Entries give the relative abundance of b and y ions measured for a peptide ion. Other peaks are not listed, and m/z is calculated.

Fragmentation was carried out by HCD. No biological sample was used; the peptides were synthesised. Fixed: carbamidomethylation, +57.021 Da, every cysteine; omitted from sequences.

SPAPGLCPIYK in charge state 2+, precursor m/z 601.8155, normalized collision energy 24
147.113 3 y1
185.092 27 b2
256.129 51 b3
310.176 4 y2
353.182 3 b4
474.255 89 y8(2+)
509.773 37 y9(2+)
520.313 6 y4
523.287 3 b6
558.299 9 y10(2+)
680.344 6 y5
683.318 2 b7
793.428 2 y6
850.449 13 y7
893.455 3 b9
947.502 100 y8
1018.539 22 y9
1056.518 2 b10

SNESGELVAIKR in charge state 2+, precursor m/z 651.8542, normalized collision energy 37
175.119 55 y1
202.082 95 b2
303.214 23 y2
331.125 25 b3
350.247 3 y6(2+)
416.298 19 y3
418.157 2 b4
443.279 4 y8(2+)
475.178 2 b5
486.795 5 y9(2+)
487.335 67 y4
551.317 3 y10(2+)
586.404 66 y5
604.221 3 b6
608.338 1 y11(2+)
699.488 66 y6
717.305 2 b7
828.530 23 y7
885.552 85 y8
972.584 100 y9
1101.626 39 y10

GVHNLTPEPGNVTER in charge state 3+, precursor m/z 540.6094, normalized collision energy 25
175.119 2 y1
294.156 1 b3
311.669 2 b6(2+)
360.195 11 b7(2+)
386.701 100 y7(2+)
405.209 12 y3
408.199 3 b4
424.717 14 b8(2+)
473.243 2 b9(2+)
499.749 12 y9(2+)
504.278 4 y4
521.283 7 b5
608.309 4 b12(2+)
618.321 7 y5
622.331 35 b6
675.342 11 y6
772.395 70 y7
848.426 28 b8
901.437 2 y8
998.490 5 y9

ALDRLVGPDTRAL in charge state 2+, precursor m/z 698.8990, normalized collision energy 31
132.102 1 y1
185.128 1 b2
203.139 1 y2
456.257 5 b4
460.288 100 y4
549.325 21 y10(2+)
569.341 2 b5
597.833 12 b11(2+)
606.838 2 y11(2+)
633.352 4 b12(2+)
668.409 7 b6
672.367 3 y6
725.430 3 b7
729.389 10 y7
828.457 5 y8
937.510 62 b9
941.541 4 y9

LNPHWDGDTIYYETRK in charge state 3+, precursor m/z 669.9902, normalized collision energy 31
147.113 5 y1
228.134 25 b2
303.214 2 y2
325.187 1 b3
348.687 14 y5(2+)
404.262 19 y3
430.219 35 y6(2+)
462.246 5 b4
468.204 1 b8(2+)
486.761 2 y7(2+)
518.728 7 b9(2+)
533.304 36 y4
537.285 3 y8(2+)
623.309 2 y10(2+)
648.325 6 b5
680.823 5 y11(2+)
696.367 80 y5
763.352 2 b6
773.862 27 y12(2+)
820.374 1 b7
842.392 24 y13(2+)
859.431 100 y6
890.918 41 y14(2+)
935.401 9 b8
972.515 6 y7
1036.448 36 b9
1073.563 4 y8
1149.532 14 b10
1245.611 3 y10
1312.596 3 b11
1360.638 4 y11
1546.717 3 y12

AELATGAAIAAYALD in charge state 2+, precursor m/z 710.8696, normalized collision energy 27
134.045 22 y1
201.087 54 b2
247.129 100 y2
314.171 54 b3
385.208 22 b4
486.256 22 b5
543.277 17 b6
614.314 29 b7
623.304 20 y6
685.352 46 b8
736.388 17 y7
798.436 22 b9
869.473 39 b10
940.510 71 b11
1103.573 34 b12
1174.610 34 b13

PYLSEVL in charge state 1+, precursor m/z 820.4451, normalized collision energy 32
231.170 4 y2
261.123 100 b2
374.207 43 b3
461.239 16 b4
590.282 33 b5
689.350 12 b6

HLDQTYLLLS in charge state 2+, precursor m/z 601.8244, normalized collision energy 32
106.050 3 y1
110.071 3 H immonium
219.134 21 y2
251.150 6 b2
298.145 2 b5(2+)
332.218 1 y3
366.177 4 b3
379.677 8 b6(2+)
436.219 6 b7(2+)
494.236 5 b4
595.283 18 b5
758.347 58 b6
871.431 100 b7
984.515 54 b8

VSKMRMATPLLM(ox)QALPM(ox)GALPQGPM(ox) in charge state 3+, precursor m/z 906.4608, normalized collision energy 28
166.053 9 y1
263.106 87 y2
320.127 64 y3
448.186 4 y4
545.239 100 y5
558.307 3 b10(2+)
602.344 3 b5
614.849 6 b11(2+)
658.323 6 y6
688.367 7 b12(2+)
752.396 8 b13(2+)
787.914 31 b14(2+)
804.422 4 b7
844.456 32 b15(2+)
905.470 14 b8
995.011 3 b18(2+)
1030.470 39 y10
1087.072 53 b20(2+)
1115.606 5 b10
1143.554 4 y11
1199.628 19 b22(2+)
1228.138 16 b23(2+)
1375.726 4 b12
1574.822 2 b14
1687.906 12 b15